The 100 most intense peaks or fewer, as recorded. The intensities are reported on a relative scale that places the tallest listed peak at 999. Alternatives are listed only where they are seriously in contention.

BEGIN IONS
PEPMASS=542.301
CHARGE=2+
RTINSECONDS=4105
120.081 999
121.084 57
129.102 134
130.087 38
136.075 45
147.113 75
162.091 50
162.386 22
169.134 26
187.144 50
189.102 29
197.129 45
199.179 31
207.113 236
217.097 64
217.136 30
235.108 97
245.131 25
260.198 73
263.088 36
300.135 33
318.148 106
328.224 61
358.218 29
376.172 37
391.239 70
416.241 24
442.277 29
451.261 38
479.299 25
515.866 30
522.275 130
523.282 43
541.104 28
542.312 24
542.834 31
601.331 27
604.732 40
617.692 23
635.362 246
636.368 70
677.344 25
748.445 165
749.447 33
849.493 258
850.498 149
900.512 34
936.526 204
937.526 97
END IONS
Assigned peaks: imm F at 120.081; y7 at 849.493; y5 at 635.362; a2 at 207.113; y8 at 936.526; y6 at 748.445; y7 isotope at 850.498; y1-H2O at 129.102; y4 at 522.275; b3-H2O at 318.148; y8 isotope at 937.526; b2 at 235.108; y1 at 147.113; y2 at 260.198; y3 at 391.239; y5 isotope at 636.368; b2-H2O at 217.097; internal TLL at 328.224; imm F isotope at 121.084; y4 isotope at 523.282; y1-NH3 at 130.087; internal LMM at 376.172; internal MM at 263.088; y6 isotope at 749.447; internal LM-CO at 217.136; internal LLM at 358.218; internal LM at 245.131; y7-H2O^2 at 416.241
ID: FSTLLMMLK
How sure: 99%
Mods: none
Theoretical neutral mass: 1082.5868 Da
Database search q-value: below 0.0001
Precursor neutral mass: 1082.587 Da

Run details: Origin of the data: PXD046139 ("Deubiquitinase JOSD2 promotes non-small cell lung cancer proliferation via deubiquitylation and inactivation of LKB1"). Origin (species): Homo sapiens. Protease used: trypsin. Acquisition: HCD on Q Exactive Plus.